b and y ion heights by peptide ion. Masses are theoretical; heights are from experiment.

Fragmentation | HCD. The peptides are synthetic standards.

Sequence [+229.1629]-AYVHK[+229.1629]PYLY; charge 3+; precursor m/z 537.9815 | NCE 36
182.081 40 y1
295.165 70 y2
301.207 90 b1
350.703 180 b4++
464.271 360 b2
529.332 999 b5++
555.281 60 y4
563.339 689 b3
577.858 10 b6++
659.390 60 b7++
700.398 130 b4
715.932 10 b8++
912.539 60 y5
1049.598 10 y6

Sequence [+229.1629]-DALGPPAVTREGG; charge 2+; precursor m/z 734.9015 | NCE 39
133.061 20 y2
262.103 30 y3
345.197 999 b1
393.709 20 y8++
416.234 809 b2
418.204 80 y4
442.235 40 y9++
519.252 90 y5
529.318 430 b3
586.340 889 b4
604.353 80 b10++
618.321 50 y6
668.875 20 b11++
683.393 100 b5
689.358 40 y7
697.385 20 b12++
780.445 30 b6
786.410 130 y8
851.482 240 b7
883.463 270 y9
940.485 340 y10
950.551 70 b8
1051.599 20 b9
1053.569 140 y11
1124.606 400 y12

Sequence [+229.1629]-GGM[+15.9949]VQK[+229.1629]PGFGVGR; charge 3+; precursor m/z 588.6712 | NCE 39
175.119 475 y1
232.140 98 y2
287.192 115 b1
344.213 131 b2
345.190 33 y7++
388.230 115 y4
491.249 98 b3
523.819 180 y8++
535.299 49 y5
538.320 360 b6++
587.848 197 y9++
590.317 49 b4
592.320 131 y6
615.357 65 b8++
637.383 262 y10++
688.892 49 b9++
689.373 999 y7
717.402 115 b10++
795.447 65 b12++
1046.631 33 y8

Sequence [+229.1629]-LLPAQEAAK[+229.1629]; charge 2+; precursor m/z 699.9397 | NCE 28
343.254 420 b1
376.276 120 y1
447.313 60 y2
456.338 999 b2
472.274 90 y7++
518.350 140 y3
528.816 110 y8++
624.428 40 b4
647.393 60 y4
752.487 40 b5
775.451 40 y5
846.488 40 y6
881.529 80 b6
943.541 849 y7
952.567 40 b7
1023.604 40 b8
1056.625 180 y8

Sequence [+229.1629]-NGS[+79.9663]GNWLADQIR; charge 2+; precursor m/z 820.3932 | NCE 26
175.119 400 y1
288.203 100 y2
344.213 210 b1
401.235 90 b2
416.262 999 y3
531.289 110 y4
602.326 220 y5
715.410 140 y6
901.489 100 y7
925.377 120 b6
1038.461 80 b7
1072.553 430 y9
1109.498 80 b8
1224.525 190 b9

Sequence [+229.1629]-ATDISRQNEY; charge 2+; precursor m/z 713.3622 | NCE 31
182.081 40 y1
301.207 210 b1
355.167 20 y5++
402.255 70 b2
437.253 180 b6++
501.283 70 b7++
517.282 999 b3
553.225 30 y4
558.304 110 b8++
622.825 549 b9++
630.366 350 b4
709.326 40 y5
717.398 250 b5
796.358 80 y6
873.499 60 b6
909.442 759 y7
1024.469 70 y8
1125.517 210 y9